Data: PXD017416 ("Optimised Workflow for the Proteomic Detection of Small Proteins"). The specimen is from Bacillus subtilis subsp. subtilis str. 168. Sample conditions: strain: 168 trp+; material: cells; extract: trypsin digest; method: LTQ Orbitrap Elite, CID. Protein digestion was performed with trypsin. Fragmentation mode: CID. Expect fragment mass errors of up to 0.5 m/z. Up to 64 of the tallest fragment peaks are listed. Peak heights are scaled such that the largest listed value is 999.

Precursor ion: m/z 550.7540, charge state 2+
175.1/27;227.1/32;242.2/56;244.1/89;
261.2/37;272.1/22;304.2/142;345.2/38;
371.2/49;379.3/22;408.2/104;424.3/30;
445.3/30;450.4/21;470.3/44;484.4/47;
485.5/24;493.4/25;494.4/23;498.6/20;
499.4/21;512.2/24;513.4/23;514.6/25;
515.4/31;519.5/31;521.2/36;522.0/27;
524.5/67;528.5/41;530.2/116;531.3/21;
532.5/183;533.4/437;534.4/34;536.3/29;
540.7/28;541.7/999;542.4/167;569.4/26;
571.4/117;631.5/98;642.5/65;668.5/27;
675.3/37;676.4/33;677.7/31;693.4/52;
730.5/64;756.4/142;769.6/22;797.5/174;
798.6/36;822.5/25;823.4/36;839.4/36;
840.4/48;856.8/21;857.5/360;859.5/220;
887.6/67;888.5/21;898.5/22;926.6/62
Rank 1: DQTNAYFNK
ID confidence: 0.99
Modified residues: none
Elemental formula: C48H69N13O17
Cleavages seen: 6 of 8
Measured neutral mass: 1099.493 Da
Residues the ladder does not order: D1-Q2, N8-K9
Fragment annotation: 261.2 is y2, 408.2 is y3, 571.4 is y4, 642.5 is y5, 756.4 is y6, 857.5 is y7, 244.1 is b2, 345.2 is b3, 530.2 is b5, 693.4 is b6, 227.1 is b2-NH3, 512.2 is b5-H2O, 675.3 is b6-H2O, 822.5 is b7-H2O, 823.4 is b7-NH3, 541.7 is p-H2O++, 531.3 is b5 M+1